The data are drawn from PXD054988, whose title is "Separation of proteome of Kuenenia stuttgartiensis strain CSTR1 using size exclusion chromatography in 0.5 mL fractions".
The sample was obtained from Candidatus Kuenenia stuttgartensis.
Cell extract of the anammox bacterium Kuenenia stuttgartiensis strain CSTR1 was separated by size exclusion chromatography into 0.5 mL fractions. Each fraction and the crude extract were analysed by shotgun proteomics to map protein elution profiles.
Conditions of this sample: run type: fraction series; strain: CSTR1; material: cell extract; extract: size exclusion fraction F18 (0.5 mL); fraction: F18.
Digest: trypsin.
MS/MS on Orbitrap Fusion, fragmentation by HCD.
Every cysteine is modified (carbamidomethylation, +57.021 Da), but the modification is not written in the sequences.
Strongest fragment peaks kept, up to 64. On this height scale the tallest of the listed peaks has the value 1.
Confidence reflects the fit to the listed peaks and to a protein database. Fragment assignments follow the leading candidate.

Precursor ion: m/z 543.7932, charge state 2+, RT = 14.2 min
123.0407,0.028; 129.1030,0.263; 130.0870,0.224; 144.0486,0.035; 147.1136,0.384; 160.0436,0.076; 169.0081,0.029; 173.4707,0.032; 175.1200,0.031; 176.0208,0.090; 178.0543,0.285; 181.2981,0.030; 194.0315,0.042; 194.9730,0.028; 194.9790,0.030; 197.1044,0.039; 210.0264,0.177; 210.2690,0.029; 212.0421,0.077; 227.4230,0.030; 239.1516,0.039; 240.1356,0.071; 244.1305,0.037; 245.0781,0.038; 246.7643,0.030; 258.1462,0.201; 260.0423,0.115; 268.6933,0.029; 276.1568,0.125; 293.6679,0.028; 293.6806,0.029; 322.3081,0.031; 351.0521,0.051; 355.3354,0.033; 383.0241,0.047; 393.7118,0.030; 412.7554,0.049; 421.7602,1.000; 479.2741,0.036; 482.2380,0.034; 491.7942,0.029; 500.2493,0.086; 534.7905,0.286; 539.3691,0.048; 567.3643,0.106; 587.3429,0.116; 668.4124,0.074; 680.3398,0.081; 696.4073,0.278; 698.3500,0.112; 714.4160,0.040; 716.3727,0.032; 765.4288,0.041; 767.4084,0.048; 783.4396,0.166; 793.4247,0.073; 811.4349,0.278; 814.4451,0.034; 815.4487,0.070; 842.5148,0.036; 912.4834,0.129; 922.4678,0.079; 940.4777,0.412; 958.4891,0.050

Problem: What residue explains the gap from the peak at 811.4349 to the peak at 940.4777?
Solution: That is a gap of 129.0428, so it matches glutamate (E) (residue mass 129.0426).

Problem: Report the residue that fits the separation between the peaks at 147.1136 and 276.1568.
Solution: Difference 129.0432, in line with glutamate (E) (residue mass 129.0426).

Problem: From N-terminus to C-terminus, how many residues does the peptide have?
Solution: It has 9 residues.

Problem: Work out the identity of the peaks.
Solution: 147.11: y1, 276.16: y2, 587.34: y5, 842.51: y7, 421.76: y7++, 479.27: y8++, 245.08: b2, 500.25: b4, 698.35: b6, 811.43: b7, 940.48: b8, 129.10: y1-H2O, 130.09: y1-NH3, 258.15: y2-H2O, 412.76: y7-H2O++, 482.24: b4-H2O, 680.34: b6-H2O, 793.42: b7-H2O, 922.47: b8-H2O, 783.44: a7, 912.48: a8, 534.79: p-H2O++

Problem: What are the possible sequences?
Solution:
- EDVRPTLEK (prob. 0.99)